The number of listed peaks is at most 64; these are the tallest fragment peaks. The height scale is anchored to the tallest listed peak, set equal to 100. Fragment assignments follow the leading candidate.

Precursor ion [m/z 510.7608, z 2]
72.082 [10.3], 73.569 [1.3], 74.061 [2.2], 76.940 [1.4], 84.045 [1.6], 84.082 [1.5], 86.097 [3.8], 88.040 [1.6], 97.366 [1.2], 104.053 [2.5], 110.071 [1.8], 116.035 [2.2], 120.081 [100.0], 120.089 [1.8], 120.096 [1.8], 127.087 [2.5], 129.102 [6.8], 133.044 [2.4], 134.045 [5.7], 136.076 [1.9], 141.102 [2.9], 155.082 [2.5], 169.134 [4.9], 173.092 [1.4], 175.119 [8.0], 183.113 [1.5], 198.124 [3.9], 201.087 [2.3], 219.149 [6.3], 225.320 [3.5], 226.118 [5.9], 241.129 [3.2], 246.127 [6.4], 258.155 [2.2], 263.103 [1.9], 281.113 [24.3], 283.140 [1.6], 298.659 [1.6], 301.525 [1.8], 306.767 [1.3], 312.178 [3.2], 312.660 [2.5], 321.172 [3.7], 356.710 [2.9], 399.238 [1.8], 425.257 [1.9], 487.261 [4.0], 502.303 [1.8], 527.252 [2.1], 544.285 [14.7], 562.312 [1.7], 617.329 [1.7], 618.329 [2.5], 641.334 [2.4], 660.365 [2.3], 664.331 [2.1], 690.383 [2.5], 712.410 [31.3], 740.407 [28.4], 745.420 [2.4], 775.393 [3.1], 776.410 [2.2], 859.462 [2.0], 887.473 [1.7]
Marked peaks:
Imm-F	120.081
a7	712.410
b7	740.407
y2	281.113
b5	544.285
Imm-V	72.082
y1	134.045
b4	487.261
b6(2+)	321.172
b2-NH3	241.129
internal GP	155.082
b6-NH3(2+)	312.660
internal GP-CO	127.087
b6	641.334
a1	74.061
y1-H2O	116.035
b2	258.155
b5-NH3	527.252
y2-H2O	263.103
b8	887.473
Imm-Q-NH3	84.045
Imm-D	88.040
internal QGP	283.140
Leading candidate: TRTQGPVFD
Probability: 99%
Matched intensity: 69% | Cleavages seen: 6 of 8 | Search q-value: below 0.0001 | Residues the ladder does not order: T1-R2, T3-Q4

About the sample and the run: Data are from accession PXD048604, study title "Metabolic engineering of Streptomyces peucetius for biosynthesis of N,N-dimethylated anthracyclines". The biological source of the sample is Streptomyces peucetius subsp. caesius. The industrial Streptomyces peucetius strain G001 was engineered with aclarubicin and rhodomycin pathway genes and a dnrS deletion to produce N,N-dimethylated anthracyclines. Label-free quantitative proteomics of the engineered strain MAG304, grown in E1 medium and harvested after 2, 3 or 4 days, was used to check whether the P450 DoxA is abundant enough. Digestion: trypsin. How were the spectra acquired? On Q Exactive HF, using HCD.